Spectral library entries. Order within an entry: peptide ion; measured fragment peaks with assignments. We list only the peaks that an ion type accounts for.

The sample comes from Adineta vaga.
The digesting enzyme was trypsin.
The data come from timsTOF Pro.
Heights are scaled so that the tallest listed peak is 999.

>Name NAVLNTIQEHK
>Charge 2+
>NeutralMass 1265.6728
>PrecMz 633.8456
Peak m/z|abundance|ion
257.1619|64|a3
258.1111|42|internal QE
284.1734|85|y2
285.1565|346|b3
398.2357|56|b4
413.2159|58|y3
523.2667|48|y4-18
541.2782|284|y4
541.3060|124|y9^2
625.3322|101|prec-17^2
654.3585|237|y5
708.3994|42|b7-18
737.3948|107|y6-18
755.4032|251|y6
851.4431|72|y7-18
854.4736|41|b8
869.4473|911|y7
964.5213|123|y8-18
965.5050|229|b9-18
982.5309|999|y8
1064.5765|62|y9-17
1081.6011|191|y9
How sure: 0.99

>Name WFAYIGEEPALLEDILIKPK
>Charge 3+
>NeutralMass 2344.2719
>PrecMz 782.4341
Peak m/z|abundance|ion
244.1670|285|y2
277.1564|77|internal YI
300.1546|79|internal IGE
306.1603|999|a2
316.1158|110|internal GEE
334.1557|816|b2
342.2031|83|internal DIL
348.1937|83|internal AYI
358.1597|120|internal LED
372.2595|404|y3
382.1759|313|internal FAY
395.2626|128|internal PALL
405.1935|839|b3
405.2140|102|internal AYIG
429.2005|176|internal IGEE
455.2893|160|internal DILI
471.2447|94|internal LLED
478.2945|139|y8^2
485.3468|369|y4
495.2593|128|internal FAYI
534.8356|148|y9^2
540.2629|297|a4
568.2558|168|b4
598.4291|387|y5
675.4262|685|y12^2
681.3321|89|b5
711.5137|252|y6
730.9468|129|y13-18^2
739.9495|387|y13^2
823.9763|75|y15-18^2
826.5416|443|y7
832.9795|924|y15^2
867.4028|94|b7
889.5240|449|y16^2
890.0187|576|y16^2 13C
955.5859|540|y8
971.0559|278|y17^2
996.4467|149|b8
997.4454|152|b8 13C
1006.5722|445|y18^2
1068.6653|653|y9
1080.1042|176|y19^2
1164.5282|88|b10
1181.7391|186|y10
1252.7888|167|y11
1349.8344|271|y12
1350.8495|404|y12 13C
How sure: 0.99

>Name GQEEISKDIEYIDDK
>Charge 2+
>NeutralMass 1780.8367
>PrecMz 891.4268
Peak m/z|abundance|ion
259.0910|140|internal EE
262.1395|304|y2
315.1304|240|b3
354.1664|118|internal EEI-18
360.1436|189|y3-17
372.1777|123|internal EEI
377.1661|999|y3
426.1651|113|b4-18
444.1730|621|b4
472.2467|230|y4-18
490.2482|303|y4
539.2460|275|b5-18
557.2536|303|b5
565.2741|129|b10^2
613.3076|130|y10^2
644.2822|123|b6
653.3083|589|y5
734.3733|205|y12^2
772.3840|147|b7
782.3544|693|y6
798.8906|478|y13^2
853.9006|123|y14-18^2
877.4282|106|y7-18
882.4159|320|prec-18^2
882.9166|642|prec-17^2
887.4131|462|b8
895.4439|303|y7
1000.4910|380|b9
1010.4663|865|y8
1129.5437|220|b10
1138.5656|188|y9
1225.6017|779|y10
1338.6686|166|y11
How sure: 0.99

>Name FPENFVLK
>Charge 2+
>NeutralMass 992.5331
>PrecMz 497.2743
Peak m/z|abundance|ion
260.1983|82|y2
323.1334|39|internal PEN-18
341.1471|221|internal PEN
359.2664|81|y3
361.1875|98|internal NFV
374.1707|90|b3
423.7400|633|y7^2
460.2190|169|a4
488.2180|480|b4
490.2307|61|internal ENFV
587.2830|451|internal PENFV
620.3766|241|y5
635.2805|79|b5
700.3713|76|internal PENFVL
731.4034|112|y6-18
732.3937|73|y6-17
749.4186|999|y6
846.4721|664|y7
How sure: 0.99

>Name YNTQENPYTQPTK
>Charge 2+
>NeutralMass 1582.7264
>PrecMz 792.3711
Peak m/z|abundance|ion
248.1622|54|y2
278.1142|269|b2
345.2130|502|y3
359.1561|87|internal TQE
362.1351|31|b3-17
372.1532|37|internal QEN
379.1615|108|b3
455.2589|61|y4-18
456.2431|62|y4-17
473.2729|179|y4
489.2122|51|b4-18
490.1915|81|b4-17
490.2284|118|internal PYTQ
507.2202|173|b4
574.3203|249|y5
603.2957|59|y10^2
618.2508|62|b5-18
619.2363|80|b5-17
636.2607|194|b5
644.8140|50|y11-18^2
653.8221|224|y11^2
702.3323|46|y12-17^2
702.8317|58|y12-17^2 13C
710.8459|57|y12^2
722.3131|54|a6
732.2954|35|b6-18
733.2791|216|b6-17
737.3772|59|y6
750.3058|200|b6
783.3672|248|prec-18^2
834.4346|999|y7
847.3669|35|b7
930.4689|42|y8-18
948.4799|485|y8
993.3966|99|b8-17
1010.4239|55|b8
1077.5223|366|y9
1188.5509|43|y10-17
1205.5802|106|y10
1239.5334|39|b10
1306.6305|143|y11
How sure: 0.99

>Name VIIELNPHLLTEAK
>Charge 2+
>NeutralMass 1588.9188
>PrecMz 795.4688
Peak m/z|abundance|ion
218.1513|81|y2
243.1354|57|internal IE
326.2407|81|b3
356.2179|117|internal IIE
357.1788|103|internal ELN
448.2409|169|y4
455.2883|614|b4
462.2457|42|internal LNPH
470.2594|115|internal IELN
511.7802|45|y9^2
540.3783|70|a5
559.8239|43|y10-17^2
561.3238|137|y5
562.3361|68|internal PHLLT
568.3286|35|y10^2
568.3677|238|b5
568.8356|47|y10^2 13C
569.3391|50|y10^2 13C2
632.8486|223|y11^2
674.4114|90|y6
680.8791|41|y12-17^2
682.4194|119|b6
689.3940|333|y12^2
689.8931|442|y12^2 13C
736.9301|39|y13-18^2
745.9371|129|y13^2
746.4339|181|y13^2 13C
786.4596|90|prec-18^2
786.9403|35|prec-17^2
793.4579|34|y7-18
811.4662|205|y7
908.5178|999|y8
916.5281|58|b8
1005.5412|46|y9-17
1022.5656|199|y9
1135.6411|77|y10
1142.6899|88|b10
1247.6832|71|y11-17
1264.6810|173|y11
1377.7738|109|y12
How sure: 0.99